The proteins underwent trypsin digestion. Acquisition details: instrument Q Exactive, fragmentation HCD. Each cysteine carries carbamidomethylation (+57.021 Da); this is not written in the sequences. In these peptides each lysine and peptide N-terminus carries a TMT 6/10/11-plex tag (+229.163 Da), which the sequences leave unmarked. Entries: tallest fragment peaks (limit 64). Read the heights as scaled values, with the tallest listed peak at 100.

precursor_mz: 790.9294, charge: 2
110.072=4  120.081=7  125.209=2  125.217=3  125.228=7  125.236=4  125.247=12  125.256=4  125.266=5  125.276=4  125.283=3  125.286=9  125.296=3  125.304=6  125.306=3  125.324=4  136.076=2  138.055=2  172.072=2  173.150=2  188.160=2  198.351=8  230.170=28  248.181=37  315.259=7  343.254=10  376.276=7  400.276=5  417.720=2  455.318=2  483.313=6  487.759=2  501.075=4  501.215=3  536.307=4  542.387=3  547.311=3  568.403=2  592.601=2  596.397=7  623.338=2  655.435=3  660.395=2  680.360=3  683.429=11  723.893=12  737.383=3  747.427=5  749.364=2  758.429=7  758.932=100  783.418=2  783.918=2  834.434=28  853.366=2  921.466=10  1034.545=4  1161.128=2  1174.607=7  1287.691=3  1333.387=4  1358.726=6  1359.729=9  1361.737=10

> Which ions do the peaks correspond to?
376.276 [y1] | 536.307 [y2] | 623.338 [y3] | 680.360 [y4] | 737.383 [y5] | 834.434 [y6] | 417.720 [y6²⁺] | 921.466 [y7] | 1034.545 [y8] | 343.254 [b1] | 400.276 [b2] | 547.311 [b3] | 660.395 [b4] | 747.427 [b5] | 1174.607 [y10-CH4SO] | 483.313 [b3-CH4SO] | 596.397 [b4-CH4SO] | 683.429 [b5-CH4SO] | 315.259 [a1] | 758.932 [parent-CH4SO²⁺] | 230.170 [tag ion]

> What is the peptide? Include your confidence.
LGM[Oxidation]LSPGGSCK
Reliability: 99%
Next best: none in contention

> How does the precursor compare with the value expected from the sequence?
That is an error of -1.6 ppm, since the calculated m/z is 790.9307.

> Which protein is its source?
Fatty acid synthase (A0A8C5A6L5), residues 203 to 213 (not unique: other genes encoding it, 9).

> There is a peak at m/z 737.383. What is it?
That peak, m/z 737.383, is y5: the last 5 residues (GGSCK), charge 1+.